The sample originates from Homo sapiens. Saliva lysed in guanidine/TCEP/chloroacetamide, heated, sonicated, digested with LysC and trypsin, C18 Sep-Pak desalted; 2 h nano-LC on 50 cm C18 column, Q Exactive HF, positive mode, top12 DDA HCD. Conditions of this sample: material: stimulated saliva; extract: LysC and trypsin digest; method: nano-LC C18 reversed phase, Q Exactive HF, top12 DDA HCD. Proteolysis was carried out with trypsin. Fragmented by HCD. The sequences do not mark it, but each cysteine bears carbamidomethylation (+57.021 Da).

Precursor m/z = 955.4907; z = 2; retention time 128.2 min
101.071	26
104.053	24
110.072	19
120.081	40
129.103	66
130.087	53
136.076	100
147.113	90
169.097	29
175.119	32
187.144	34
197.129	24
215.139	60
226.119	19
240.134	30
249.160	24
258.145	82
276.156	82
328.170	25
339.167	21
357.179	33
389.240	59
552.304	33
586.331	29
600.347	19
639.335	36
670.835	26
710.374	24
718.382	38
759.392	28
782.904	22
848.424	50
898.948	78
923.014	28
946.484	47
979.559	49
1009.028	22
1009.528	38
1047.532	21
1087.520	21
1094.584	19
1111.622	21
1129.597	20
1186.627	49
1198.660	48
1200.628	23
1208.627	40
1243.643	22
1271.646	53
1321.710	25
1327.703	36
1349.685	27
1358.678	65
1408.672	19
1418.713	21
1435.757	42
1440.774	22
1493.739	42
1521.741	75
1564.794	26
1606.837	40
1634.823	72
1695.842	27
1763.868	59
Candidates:
#1 ITMQ(+0.98)NLNDRLASYLEK (99%)
Molecular formula: C82H136N22O28S | Source protein: Keratin, type I cytoskeletal 13 (KRT13, P13646) | Location: 106-121 | Observed mass: 1908.967 Da
Ion assignments: y1 147.113, y2 276.156, y3 389.240, y4 552.304, y5 639.335, y6 710.374, y8 979.559, y9 1094.584, y10 1208.627, y11 1321.710, y12 1435.757, y12^2+ 718.382, y13 1564.794, y13^2+ 782.904, y14 1695.842, y14^2+ 848.424, y15^2+ 898.948, b2 215.139, b9 1087.520, b11 1271.646, b12 1358.678, b13 1521.741, b14 1634.823, b15 1763.868, y1-H2O 129.103, y1-NH3 130.087, y2-H2O 258.145, b2-H2O 197.129, b3-H2O 328.170, b12-H2O^2+ 670.835, a2 187.144, a11 1243.643, a13 1493.739, a14 1606.837, p-H2O^2+ 946.484, internal Q(+0.98)NL 357.179, imm(M) 104.053, imm(Y) 136.076